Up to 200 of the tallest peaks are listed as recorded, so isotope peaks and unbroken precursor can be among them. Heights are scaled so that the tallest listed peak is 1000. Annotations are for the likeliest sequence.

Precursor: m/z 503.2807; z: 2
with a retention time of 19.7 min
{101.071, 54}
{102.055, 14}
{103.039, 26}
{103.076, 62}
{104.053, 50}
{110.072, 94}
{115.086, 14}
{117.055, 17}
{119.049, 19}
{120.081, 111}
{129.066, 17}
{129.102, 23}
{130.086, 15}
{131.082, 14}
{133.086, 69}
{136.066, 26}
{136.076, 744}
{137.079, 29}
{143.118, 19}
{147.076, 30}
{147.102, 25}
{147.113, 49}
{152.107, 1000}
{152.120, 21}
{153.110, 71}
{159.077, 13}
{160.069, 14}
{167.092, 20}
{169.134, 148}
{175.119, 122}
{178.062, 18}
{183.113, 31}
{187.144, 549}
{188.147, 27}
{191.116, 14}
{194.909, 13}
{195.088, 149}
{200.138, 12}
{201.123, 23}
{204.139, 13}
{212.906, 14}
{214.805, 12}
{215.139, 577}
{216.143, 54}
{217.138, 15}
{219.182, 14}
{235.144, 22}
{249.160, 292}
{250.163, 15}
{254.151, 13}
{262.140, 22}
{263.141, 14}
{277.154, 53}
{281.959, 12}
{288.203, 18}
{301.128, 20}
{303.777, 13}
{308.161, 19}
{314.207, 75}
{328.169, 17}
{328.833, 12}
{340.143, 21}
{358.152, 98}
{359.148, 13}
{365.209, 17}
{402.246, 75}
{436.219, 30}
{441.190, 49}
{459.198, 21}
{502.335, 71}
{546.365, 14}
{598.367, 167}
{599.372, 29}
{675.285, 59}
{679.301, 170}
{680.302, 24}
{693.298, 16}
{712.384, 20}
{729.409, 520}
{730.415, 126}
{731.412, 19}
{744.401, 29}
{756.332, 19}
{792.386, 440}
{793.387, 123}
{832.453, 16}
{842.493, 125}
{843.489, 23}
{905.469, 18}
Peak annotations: 175.119 [y1 +R], 288.203 [y2 +L], 402.246 [y3 +N], 598.367 [y4 +K(cr)], 729.409 [y5 +M], 365.209 [y5 2+], 842.493 [y6 +L], 277.154 [b2 +YL], 712.384 [y5-NH3], 249.160 [a2], 104.053 [immonium M], 136.076 [immonium Y], 137.079 [immonium Y M+1], 250.163 [a2 M+1], 599.372 [y4 M+1], 730.415 [y5 M+1], 731.412 [y5 M+2]
Peptide call: YLMK(cr)NLR
Conf.: 0.99
Lower-ranked matches: nothing close
Modified residues: crotonylation on K4
Precursor error: -0.9 ppm
Share of listed intensity explained: 33%
Bonds covered: 6 of 6
Species: Escherichia coli
Residues the ladder does not order: none

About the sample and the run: Sample origin: Escherichia coli. Experimental condition: material: whole-cell protein; genotype: wild type; extract: crotonyl-lysine peptide enrichment. Enzyme used for proteolysis: trypsin. The instrument in this experiment was Q Exactive; ions were fragmented by HCD.